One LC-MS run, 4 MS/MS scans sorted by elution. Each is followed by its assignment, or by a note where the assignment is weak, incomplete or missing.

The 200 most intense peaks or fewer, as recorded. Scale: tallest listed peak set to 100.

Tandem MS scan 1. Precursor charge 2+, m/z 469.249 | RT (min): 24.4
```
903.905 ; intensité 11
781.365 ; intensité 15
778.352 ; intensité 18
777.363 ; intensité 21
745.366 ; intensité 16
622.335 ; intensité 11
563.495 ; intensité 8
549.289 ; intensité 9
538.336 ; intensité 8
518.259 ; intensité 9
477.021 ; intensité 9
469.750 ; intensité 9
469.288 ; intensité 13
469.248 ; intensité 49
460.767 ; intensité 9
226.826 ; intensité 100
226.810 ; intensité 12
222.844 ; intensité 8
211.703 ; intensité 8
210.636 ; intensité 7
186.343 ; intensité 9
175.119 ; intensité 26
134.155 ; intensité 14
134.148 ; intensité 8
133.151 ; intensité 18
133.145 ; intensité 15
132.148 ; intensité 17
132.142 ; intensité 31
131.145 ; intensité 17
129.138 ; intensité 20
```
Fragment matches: nothing assigned
Putative peptide: none found

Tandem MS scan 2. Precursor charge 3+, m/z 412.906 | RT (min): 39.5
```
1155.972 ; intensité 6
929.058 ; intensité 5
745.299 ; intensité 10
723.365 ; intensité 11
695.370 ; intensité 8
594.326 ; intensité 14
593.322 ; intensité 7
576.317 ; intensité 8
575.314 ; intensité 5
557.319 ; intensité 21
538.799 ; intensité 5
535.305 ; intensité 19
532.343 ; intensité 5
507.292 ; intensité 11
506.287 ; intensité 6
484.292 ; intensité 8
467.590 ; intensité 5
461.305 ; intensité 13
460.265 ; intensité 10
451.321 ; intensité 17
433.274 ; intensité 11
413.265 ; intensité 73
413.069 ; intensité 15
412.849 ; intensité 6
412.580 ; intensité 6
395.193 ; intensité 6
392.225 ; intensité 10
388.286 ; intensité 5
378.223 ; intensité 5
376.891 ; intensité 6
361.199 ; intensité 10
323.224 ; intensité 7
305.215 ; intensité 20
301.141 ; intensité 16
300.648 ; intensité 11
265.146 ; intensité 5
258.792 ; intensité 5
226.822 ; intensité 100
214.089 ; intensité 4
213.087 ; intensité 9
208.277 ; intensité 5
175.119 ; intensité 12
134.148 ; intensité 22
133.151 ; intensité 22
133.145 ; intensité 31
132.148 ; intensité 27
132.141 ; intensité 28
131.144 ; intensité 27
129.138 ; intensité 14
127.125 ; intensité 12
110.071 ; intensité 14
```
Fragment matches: nothing assigned
Putative peptide: no reliable match

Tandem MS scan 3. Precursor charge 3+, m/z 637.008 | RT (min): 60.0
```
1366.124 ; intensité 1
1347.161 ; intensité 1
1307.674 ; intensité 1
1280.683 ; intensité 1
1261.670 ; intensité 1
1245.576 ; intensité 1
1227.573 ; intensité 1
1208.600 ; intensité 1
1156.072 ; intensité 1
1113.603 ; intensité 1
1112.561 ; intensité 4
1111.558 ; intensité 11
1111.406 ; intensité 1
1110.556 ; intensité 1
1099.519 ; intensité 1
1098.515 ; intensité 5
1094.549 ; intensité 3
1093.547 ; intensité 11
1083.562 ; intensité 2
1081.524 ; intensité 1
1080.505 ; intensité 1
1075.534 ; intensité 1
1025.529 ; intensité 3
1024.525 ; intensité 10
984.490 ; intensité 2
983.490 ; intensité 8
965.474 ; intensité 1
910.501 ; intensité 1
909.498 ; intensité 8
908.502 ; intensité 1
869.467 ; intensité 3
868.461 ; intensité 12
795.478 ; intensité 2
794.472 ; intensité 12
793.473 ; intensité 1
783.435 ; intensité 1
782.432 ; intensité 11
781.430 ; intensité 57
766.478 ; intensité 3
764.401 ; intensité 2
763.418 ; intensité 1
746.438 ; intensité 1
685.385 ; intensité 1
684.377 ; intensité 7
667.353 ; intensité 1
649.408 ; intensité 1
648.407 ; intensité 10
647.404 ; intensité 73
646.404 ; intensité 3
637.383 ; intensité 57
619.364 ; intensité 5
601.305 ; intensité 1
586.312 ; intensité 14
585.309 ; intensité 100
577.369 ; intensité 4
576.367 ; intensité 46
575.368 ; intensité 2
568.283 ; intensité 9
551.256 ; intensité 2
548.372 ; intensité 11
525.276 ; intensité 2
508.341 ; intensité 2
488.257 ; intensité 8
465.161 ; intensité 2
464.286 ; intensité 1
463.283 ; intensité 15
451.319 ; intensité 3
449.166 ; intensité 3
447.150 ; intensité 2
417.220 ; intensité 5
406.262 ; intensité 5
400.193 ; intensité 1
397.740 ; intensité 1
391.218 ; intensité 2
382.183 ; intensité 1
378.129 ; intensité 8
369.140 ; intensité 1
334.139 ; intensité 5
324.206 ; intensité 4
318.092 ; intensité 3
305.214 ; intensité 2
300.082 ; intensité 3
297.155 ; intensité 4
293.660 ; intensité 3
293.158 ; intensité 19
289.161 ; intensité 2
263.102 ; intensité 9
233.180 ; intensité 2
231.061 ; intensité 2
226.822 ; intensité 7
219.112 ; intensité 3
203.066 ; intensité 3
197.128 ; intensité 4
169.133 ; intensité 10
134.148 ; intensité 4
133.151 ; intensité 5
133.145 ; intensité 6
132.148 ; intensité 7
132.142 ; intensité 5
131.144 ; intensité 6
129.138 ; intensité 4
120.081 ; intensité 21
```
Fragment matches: nothing assigned
Putative peptide: unknown

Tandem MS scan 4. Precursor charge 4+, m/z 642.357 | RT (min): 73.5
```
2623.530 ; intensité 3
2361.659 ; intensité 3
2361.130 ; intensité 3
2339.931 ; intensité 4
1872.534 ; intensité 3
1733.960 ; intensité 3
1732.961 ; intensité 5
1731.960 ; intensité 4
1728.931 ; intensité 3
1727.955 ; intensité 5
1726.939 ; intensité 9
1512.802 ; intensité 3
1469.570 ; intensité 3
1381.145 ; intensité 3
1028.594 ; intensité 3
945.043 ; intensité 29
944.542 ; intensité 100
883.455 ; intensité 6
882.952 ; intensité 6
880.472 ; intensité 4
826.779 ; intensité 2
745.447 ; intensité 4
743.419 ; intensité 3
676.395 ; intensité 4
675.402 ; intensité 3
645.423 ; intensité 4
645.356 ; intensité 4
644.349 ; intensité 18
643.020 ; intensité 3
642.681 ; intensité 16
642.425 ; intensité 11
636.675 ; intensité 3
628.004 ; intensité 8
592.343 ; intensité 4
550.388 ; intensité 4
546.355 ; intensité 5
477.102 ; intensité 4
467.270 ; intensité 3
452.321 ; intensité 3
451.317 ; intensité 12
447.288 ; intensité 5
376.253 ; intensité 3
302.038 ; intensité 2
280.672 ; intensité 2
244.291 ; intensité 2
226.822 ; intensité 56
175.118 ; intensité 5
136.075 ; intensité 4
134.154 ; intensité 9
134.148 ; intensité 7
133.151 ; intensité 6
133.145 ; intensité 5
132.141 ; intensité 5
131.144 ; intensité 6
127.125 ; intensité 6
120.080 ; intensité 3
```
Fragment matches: nothing assigned
Putative peptide: unidentified

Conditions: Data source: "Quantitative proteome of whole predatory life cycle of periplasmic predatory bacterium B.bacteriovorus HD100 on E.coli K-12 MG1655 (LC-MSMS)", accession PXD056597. Sample: Bdellovibrio bacteriovorus HD100. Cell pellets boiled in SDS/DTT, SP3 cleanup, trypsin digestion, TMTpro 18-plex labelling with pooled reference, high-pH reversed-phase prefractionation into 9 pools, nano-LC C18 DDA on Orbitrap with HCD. Sample details: strain: HD100 and K-12 MG1655; material: cell pellet; genotype: wild type; medium: Ca/HEPES buffer. Proteins were proteolysed with trypsin. These spectra were measured on Orbitrap Fusion Lumos.